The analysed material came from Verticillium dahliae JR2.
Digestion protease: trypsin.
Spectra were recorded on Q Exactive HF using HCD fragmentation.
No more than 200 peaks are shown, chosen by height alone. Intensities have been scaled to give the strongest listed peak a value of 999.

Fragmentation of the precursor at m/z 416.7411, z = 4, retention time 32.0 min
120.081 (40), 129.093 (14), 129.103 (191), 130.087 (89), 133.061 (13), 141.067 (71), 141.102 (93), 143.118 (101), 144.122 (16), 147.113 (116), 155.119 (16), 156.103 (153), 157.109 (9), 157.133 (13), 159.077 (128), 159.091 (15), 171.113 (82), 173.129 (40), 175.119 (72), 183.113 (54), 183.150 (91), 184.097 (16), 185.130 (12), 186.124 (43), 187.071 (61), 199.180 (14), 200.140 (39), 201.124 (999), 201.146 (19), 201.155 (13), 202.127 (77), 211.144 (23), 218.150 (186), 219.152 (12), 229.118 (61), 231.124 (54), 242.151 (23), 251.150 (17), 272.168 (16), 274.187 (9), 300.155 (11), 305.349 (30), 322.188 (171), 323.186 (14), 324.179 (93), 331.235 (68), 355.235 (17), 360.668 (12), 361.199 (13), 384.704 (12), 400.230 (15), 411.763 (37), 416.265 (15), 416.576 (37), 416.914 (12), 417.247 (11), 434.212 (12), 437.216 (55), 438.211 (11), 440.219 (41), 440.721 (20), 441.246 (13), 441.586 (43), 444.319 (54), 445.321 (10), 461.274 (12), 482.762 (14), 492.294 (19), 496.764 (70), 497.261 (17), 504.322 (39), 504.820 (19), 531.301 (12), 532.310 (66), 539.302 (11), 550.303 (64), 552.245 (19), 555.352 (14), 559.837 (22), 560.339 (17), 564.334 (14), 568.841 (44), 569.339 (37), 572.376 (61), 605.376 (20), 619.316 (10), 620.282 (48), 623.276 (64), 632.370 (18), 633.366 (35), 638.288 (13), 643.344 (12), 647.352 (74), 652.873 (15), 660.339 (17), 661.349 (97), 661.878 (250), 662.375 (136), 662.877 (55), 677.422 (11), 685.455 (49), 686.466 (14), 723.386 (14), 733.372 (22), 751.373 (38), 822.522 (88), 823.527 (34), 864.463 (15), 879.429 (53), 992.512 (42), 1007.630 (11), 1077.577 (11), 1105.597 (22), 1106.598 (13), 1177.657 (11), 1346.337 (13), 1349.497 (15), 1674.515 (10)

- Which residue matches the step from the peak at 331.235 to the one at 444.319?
  The step is 113.084; leucine or isoleucine (L/I) has residue mass 113.084 and matches it.

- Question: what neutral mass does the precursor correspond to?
  From (m/z − 1.00728) × 4 we get 1662.935 Da.

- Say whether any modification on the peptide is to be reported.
  No, there is none to report.

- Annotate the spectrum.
  201.12	a2
661.88	y12++
129.10	y1-H2O
218.15	y2
662.38	y12++ M+1
159.08	internal GE-CO
147.11	y1
143.12	internal LG-CO
130.09	y1-NH3
822.52	y7
171.11	internal LG
202.13	a2 M+1
331.24	y3
572.38	y5
187.07	internal GE
229.12	b2
662.88	y12++ M+2
444.32	y4
685.46	y6
568.84	y10++
186.12	internal GK
441.59	y12+++
504.32	y9++
200.14	y2-H2O
569.34	y10++ M+1
411.76	y7++
633.37	y11++
823.53	y7 M+1
242.15	internal IQ
559.84	y10-H2O++
492.29	internal HIQI
504.82	y9++ M+1
251.15	internal HI
560.34	y10-H2O++ M+1
355.24	internal IQI
144.12	internal LG-CO M+1
652.87	y12-H2O++
555.35	y5-NH3
323.19	internal GKH
157.13	internal IA-CO
185.13	internal IA
219.15	y2 M+1
1007.63	y9
300.16	internal LGE
445.32	y4 M+1

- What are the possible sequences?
  1. DILGEEGKHIQIIAK: confident, 99%

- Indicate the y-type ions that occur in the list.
  y1, y2, y3, y4, y5, y6, y7, y9, y10, y11 and y12.

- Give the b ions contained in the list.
  b2.